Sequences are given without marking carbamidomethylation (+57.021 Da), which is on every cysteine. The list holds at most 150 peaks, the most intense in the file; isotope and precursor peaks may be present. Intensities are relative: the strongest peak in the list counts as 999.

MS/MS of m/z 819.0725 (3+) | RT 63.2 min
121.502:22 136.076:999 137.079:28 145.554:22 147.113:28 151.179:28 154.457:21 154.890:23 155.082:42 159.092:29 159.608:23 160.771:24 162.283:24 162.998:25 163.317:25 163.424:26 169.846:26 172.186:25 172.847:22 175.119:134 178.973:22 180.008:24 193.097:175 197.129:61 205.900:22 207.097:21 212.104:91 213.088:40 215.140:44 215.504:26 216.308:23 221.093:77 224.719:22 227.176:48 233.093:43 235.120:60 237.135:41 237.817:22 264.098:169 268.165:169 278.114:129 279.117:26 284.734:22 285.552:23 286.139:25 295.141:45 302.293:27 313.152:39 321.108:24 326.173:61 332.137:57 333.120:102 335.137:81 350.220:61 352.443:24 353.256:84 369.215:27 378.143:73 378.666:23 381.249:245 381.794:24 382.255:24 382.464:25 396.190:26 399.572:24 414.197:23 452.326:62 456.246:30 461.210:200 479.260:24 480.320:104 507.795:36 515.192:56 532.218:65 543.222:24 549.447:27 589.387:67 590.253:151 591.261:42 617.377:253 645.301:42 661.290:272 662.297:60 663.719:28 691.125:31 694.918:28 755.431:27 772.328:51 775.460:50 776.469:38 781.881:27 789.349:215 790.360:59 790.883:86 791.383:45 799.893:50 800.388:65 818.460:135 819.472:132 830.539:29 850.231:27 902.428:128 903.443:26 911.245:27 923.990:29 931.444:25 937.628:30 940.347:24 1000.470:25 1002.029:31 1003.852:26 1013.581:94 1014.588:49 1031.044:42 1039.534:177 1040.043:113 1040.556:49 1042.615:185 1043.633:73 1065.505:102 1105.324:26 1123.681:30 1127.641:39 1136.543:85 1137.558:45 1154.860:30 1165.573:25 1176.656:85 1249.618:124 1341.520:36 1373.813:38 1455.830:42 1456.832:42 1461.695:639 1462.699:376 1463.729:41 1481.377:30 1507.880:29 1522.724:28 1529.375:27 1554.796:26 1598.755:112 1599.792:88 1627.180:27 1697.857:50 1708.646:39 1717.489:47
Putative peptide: [Carbamyl]-GYNPGLLVHPDLAYLQAEGGGDR (0.99)
PTMs: carbamylation on the N-terminus
Theoretical neutral mass: 2454.1928 Da
Explained intensity: 59%
Bonds covered: 15 of 22
Source protein: Nuclear factor NF-kappa-B p105 subunit (NFKB1, P19838)
Protein positions: 164-186
Precursor neutral mass: 2454.196 Da
Order taken from the database: G1-Y2, P4-G5, L7-V8, P10-D11, G19-D22
Interpreted peaks: 136.076: Imm-Y | 137.079: Imm-Y iso1 | 155.082: internal-PG | 175.119: y1 | 212.104: internal-NP | 213.088: internal-PD | 227.176: internal-LL | 235.120: internal-HP | 237.135: internal-VH | 264.098: b2 | 268.165: internal-PGL | 278.114: internal-YN | 279.117: internal-YN iso1 | 326.173: internal-PDL | 350.220: internal-LVH | 378.143: b3 | 381.249: internal-PGLL | 382.255: internal-PGLL iso1 | 461.210: y5 | 480.320: internal-PGLLV | 515.192: b5-NH3 | 532.218: b5 | 590.253: y6 | 591.261: y6 iso1 | 617.377: internal-PGLLVH | 645.301: b6 | 661.290: y7 | 662.297: y7 iso1 | 772.328: y8-NH3 | 789.349: y8 | 790.883: y15-H2O^2+ | 791.383: y15-H2O^2+ iso1 | 799.893: y15^2+ | 800.388: y15^2+ iso1 | 902.428: y9 | 1039.534: y20^2+ | 1040.043: y20^2+ iso1 | 1065.505: y10 | 1136.543: y11 | 1249.618: y12 | 1461.695: y14 | 1462.699: y14 iso1 | 1598.755: y15

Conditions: Source organism: Homo sapiens. Sample details: clinical group: histologically normal; time: adult; material: monocytes; extract: basic reversed-phase peptide fractionation; method: basic reversed-phase fractionation, LTQ Orbitrap Elite; fraction: 24. The proteins had been digested by trypsin. Precursors were fragmented using HCD.